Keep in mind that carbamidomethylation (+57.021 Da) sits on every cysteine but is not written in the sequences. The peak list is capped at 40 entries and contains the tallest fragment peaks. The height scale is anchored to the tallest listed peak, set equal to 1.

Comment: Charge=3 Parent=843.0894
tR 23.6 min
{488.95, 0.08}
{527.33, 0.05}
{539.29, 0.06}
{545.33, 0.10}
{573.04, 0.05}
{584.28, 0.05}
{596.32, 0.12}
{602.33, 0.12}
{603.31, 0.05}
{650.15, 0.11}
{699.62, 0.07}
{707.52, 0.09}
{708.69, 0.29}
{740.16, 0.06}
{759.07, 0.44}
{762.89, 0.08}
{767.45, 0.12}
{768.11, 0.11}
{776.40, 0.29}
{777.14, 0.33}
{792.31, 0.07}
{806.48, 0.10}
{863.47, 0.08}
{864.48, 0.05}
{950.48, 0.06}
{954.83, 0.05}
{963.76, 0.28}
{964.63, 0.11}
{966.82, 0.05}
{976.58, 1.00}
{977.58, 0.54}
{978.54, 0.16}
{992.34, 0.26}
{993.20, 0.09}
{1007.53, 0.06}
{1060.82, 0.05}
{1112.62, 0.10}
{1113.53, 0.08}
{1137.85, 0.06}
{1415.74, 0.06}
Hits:
1. GPVGPHGPP[Oxidation]GKDGTSGHP[Oxidation]GPIGPP[Oxidation]GPR (very low)
Observed mass: 2526.246 Da
Peaks accounted for: y5 (539.29); y6 (596.32); y8 (806.48); y9 (863.47); y10 (976.58); y10(2+) (488.95); y15 (1415.74); y15(2+) (708.69); y20(2+) (963.76); y21(2+) (992.34); y22(2+) (1060.82); y24(2+) (1137.85); y24(3+) (759.07); b6 (545.33); b7 (602.33); b12 (1112.62); b17(2+) (776.40); b6-H2O (527.33); b7-H2O (584.28); b17-H2O(2+) (767.45); b7 13C (603.31); y9 13C (864.48); y10 13C (977.58)

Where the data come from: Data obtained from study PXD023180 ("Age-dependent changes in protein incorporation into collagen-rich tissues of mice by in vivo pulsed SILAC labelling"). Species: Mus musculus. The sample was digested using trypsin. Fragmentation was carried out by CID. Fragment m/z values are accurate only to about 0.5.